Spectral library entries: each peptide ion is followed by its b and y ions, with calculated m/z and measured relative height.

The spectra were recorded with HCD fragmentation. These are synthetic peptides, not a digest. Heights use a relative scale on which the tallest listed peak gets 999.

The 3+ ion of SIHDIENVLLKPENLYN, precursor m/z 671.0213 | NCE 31
133.061 999 y1
201.123 75 b2
296.124 303 y2
338.182 154 b3
405.193 29 b7++
409.208 16 y3
453.209 275 b4
454.727 37 b8++
511.269 10 b9++
566.293 233 b5
567.811 11 b10++
695.336 130 b6
744.906 59 b13++
749.346 67 y6
779.927 15 y13++
801.928 165 b14++
809.379 343 b7
858.470 148 b15++
877.441 63 y7
908.447 592 b8
940.002 17 b16++
990.525 71 y8
1021.531 388 b9
1103.609 37 y9
1134.615 300 b10
1262.710 47 b11

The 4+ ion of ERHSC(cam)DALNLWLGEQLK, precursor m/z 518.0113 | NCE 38
147.113 459 y1
260.197 211 y2
286.151 92 b2
388.255 69 y3
393.153 683 b6++
423.210 76 b3
428.672 999 b7++
485.214 361 b8++
517.298 109 y4
542.235 761 b9++
574.320 858 y5
598.777 288 b10++
687.404 632 y6
785.299 220 b6
856.337 432 b7
873.483 81 y7
969.421 266 b8
1083.464 285 b9

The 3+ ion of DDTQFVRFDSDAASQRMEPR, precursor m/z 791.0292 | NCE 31
175.119 73 y1
231.061 30 b2
272.172 999 y2
332.109 18 b3
344.682 5 y5++
401.214 9 y3
408.711 5 y6++
452.227 8 y7++
460.167 21 b4
487.745 10 y8++
523.264 483 y9++
532.255 28 y4
580.777 6 y10++
607.236 19 b5
624.294 148 y11++
663.784 8 b11++
681.807 18 y12++
706.304 10 b6
755.341 42 y13++
862.405 18 b7
920.416 22 b16++
985.937 16 b17++
1009.474 10 b8
1050.458 413 b18++
1098.984 10 b19++
1124.501 67 b9
1211.533 9 b10
1326.560 111 b11
1397.597 8 b12
1468.634 5 b13

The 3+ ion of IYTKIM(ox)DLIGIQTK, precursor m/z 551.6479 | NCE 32
147.113 180 y1
248.160 285 y2
277.155 290 b2
376.219 238 y3
441.225 37 b7++
489.303 105 y4
506.297 105 b4
546.325 999 y5
574.323 29 y10++
582.820 32 b10++
638.371 257 y11++
639.362 39 b11++
659.409 470 y6
688.895 695 y12++
770.426 544 y13++
772.493 138 y7
881.444 229 b7
887.520 206 y8
994.528 155 b8
1034.555 264 y9
1147.639 213 y10

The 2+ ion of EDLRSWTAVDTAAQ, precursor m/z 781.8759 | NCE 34
147.076 999 y1
218.114 592 y2
245.077 23 b2
289.151 61 y3
444.714 19 b7++
480.233 105 b8++
514.262 73 b4
529.767 29 b9++
587.280 35 b10++
601.294 40 b5
637.804 47 b11++
787.373 80 b6
888.421 161 b7
959.458 582 b8
1058.526 273 b9
1173.553 474 b10
1274.601 118 b11
1318.675 87 y12
1345.638 187 b12
1416.675 130 b13

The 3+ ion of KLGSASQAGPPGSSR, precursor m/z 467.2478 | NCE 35
175.119 45 y1
242.186 13 b2
252.132 157 y5++
262.151 11 y2
272.658 14 b6++
299.208 9 b3
300.659 539 y6++
336.687 31 b7++
349.183 17 y3
364.688 1 y8++
372.206 33 b8++
386.240 14 b4
400.717 6 b9++
406.204 106 y4
449.243 2 b10++
457.277 86 b5
503.257 999 y5
544.309 71 b6
600.310 344 y6
613.312 1 b14++
657.331 211 y7
672.367 161 b7
728.369 93 y8
743.405 18 b8
800.426 108 b9
856.427 1 y9

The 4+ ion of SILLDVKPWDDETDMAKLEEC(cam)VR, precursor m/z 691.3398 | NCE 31
175.119 127 y1
201.123 740 b2
314.207 257 b3
434.218 55 y3
467.245 76 y7++
502.763 72 y8++
542.318 55 b5
563.261 74 y4
568.284 113 y9++
665.293 128 y16+++
676.321 77 y11++
707.991 122 y17+++
740.842 51 y12++
741.014 141 y18+++
779.356 319 y19+++
798.356 75 y13++
805.387 256 y6
817.051 417 y20+++
854.745 690 y21+++
933.482 115 y7
948.909 68 y15++
997.435 999 y16++
1004.519 99 y8
1061.483 83 y17++
1168.530 46 y19++

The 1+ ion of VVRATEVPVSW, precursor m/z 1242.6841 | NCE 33
199.144 122 b2
205.097 27 y1
292.129 294 y2
355.245 323 b3
391.198 19 y3
426.282 82 b4
488.250 462 y4
527.330 70 b5
587.319 85 y5
656.373 999 b6
755.441 390 b7
852.494 26 b8
951.562 104 b9
1038.594 208 b10
1044.547 54 y9
1143.616 15 y10

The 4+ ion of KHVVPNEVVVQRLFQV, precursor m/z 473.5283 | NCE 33
118.086 549 y1
232.653 26 b4++
246.145 40 y2
266.161 96 b2
281.179 18 b5++
338.200 101 b6++
365.230 196 b3
402.722 999 b7++
452.256 655 b8++
462.605 230 b12+++
464.298 421 b4
501.790 200 b9++
549.323 14 b14+++
551.324 15 b10++
615.354 19 b11++
675.394 125 b6
693.404 180 b12++
749.946 190 b13++
790.457 36 y6
804.436 495 b7
823.480 50 b14++
889.525 37 y7
903.505 246 b8
988.594 22 y8
1002.573 41 b9

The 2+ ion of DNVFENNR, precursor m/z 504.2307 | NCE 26
175.119 15 y1
230.077 773 b2
289.162 22 y2
329.146 166 b3
340.162 36 y5++
389.696 46 y6++
403.205 128 y3
446.717 4 y7++
476.214 11 b4
532.247 451 y4
605.257 7 b5
679.316 999 y5
778.384 250 y6

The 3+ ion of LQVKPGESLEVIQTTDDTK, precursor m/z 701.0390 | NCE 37
147.113 306 y1
242.150 999 b2
248.160 553 y2
341.218 238 b3
363.187 232 y3
420.235 62 b8++
469.313 65 b4
476.777 32 b9++
478.214 224 y4
541.298 86 b10++
579.262 327 y5
680.310 680 y6
711.404 59 b13++
752.430 42 b7
808.368 330 y7
839.462 279 b8
921.452 458 y8
952.546 123 b9
1020.521 125 y9
1081.589 282 b10
1180.657 86 b11

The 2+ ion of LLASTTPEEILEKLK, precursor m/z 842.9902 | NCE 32
147.113 63 y1
227.175 548 b2
260.197 57 y2
298.213 175 b3
385.245 41 b4
388.292 90 y3
517.334 82 y4
549.824 187 y9++
587.340 13 b6
600.348 52 y10++
630.419 100 y5
650.872 38 y11++
694.388 119 y12++
729.906 172 y13++
743.503 69 y6
786.448 104 y14++
872.545 55 y7
1001.588 46 y8
1098.641 999 y9
1199.688 299 y10
1300.736 155 y11
1387.768 176 y12
1458.805 210 y13

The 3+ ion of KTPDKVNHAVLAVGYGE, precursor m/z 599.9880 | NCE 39
148.060 884 y1
205.082 999 y2
230.150 224 b2
368.145 90 y3
442.230 48 b4
460.751 32 b8++
496.270 218 b9++
545.804 233 b10++
602.346 175 b11++
637.864 163 b12++
920.495 34 b8
991.532 39 b9